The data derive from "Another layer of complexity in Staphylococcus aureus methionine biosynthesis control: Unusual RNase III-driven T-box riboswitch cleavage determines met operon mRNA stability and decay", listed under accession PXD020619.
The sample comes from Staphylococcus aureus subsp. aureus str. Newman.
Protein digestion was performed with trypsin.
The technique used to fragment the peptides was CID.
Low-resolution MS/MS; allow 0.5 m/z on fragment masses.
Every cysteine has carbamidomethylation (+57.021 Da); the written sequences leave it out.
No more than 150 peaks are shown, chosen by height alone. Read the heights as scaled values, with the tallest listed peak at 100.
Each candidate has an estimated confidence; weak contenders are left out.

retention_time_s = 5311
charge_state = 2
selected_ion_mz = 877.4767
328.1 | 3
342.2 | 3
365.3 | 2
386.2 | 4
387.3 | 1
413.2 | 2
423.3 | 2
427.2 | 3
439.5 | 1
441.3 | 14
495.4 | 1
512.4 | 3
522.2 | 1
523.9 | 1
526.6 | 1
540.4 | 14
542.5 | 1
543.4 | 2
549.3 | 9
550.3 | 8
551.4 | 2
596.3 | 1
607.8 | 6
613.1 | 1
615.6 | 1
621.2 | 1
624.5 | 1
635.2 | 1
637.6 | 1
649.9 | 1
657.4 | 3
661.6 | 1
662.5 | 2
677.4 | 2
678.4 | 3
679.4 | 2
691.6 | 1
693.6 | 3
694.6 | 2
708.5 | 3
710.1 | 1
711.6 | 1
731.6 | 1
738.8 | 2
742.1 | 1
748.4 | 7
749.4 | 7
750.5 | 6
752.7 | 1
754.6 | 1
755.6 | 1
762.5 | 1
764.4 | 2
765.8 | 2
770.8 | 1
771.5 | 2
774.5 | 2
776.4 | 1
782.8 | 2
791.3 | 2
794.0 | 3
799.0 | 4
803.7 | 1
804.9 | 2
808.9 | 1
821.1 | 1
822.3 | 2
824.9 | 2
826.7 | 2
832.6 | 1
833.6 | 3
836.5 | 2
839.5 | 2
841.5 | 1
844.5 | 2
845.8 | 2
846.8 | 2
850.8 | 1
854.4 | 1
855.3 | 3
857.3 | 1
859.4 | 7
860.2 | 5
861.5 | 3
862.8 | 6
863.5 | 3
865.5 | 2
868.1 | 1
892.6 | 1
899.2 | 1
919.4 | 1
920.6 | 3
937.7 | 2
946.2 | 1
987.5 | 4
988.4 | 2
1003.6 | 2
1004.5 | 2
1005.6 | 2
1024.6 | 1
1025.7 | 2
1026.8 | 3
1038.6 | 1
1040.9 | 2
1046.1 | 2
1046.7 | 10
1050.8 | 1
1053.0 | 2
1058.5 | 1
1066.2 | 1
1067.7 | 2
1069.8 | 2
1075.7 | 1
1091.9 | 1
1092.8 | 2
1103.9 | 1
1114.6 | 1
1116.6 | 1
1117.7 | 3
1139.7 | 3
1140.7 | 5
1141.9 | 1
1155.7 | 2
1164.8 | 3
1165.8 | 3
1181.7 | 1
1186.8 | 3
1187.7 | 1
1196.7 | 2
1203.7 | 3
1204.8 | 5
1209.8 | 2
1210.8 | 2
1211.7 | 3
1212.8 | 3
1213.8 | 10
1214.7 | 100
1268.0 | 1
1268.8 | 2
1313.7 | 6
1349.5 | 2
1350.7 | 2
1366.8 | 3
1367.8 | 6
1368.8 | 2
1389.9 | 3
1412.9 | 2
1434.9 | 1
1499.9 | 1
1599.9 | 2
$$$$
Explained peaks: 365.3 (y3+ +PLK[Label:13C(6)15N(2)]); 662.5 (y6+ +PEA); 1046.7 (y10+); 1117.7 (y11+ +A); 1214.7 (y12+ +P); 607.8 (y12++); 1313.7 (y13+ +V); 657.4 (y13++); 1412.9 (y14+ +V); 342.2 (b3+ +IVE); 441.3 (b4+ +V); 540.4 (b5+ +V); 708.5 (b7+ +PA); 920.6 (b9+ +PD); 512.4 (a5+)
Candidate peptides:
1. IVEVVPAPDGDPEAPLK[Label:13C(6)15N(2)]: 0.99
PTMs: a heavy SILAC label on K17
Chemical formula: C73[13C]6H128N16[15N]2O26
Theoretical neutral mass: 1752.9389 Da
Precursor error: -0.0 ppm
Share of listed intensity explained: 36%
Backbone bonds with an ion: 8 of 16
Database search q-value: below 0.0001
Measured neutral mass: 1752.939 Da